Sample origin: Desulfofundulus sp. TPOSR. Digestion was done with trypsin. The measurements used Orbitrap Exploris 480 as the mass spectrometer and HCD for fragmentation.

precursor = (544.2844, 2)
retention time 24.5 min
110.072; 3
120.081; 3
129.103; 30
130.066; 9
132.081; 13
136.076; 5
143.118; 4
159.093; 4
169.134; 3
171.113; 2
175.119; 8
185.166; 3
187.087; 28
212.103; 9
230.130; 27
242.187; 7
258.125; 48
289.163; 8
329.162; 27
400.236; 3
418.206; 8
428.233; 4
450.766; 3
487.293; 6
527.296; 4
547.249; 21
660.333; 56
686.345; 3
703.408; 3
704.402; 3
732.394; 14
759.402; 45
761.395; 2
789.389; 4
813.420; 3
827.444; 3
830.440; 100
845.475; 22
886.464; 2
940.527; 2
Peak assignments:
143.118 → internal AV-CO
159.093 → imm W
171.113 → internal AV
175.119 → y1
230.130 → a2
258.125 → b2
289.163 → y2
329.162 → b3
400.236 → a4
418.206 → y3
428.233 → b4
547.249 → y4
660.333 → y5
759.402 → y6
813.420 → y7-NH3
830.440 → y7
Peptide matches: {"AWAVIEENR": "high, 99%"}
Calculated monoisotopic mass: 1086.5458 Da
Matched intensity: 67%
Bonds covered: 7 of 8
Order not shown by the fragments: A1-W2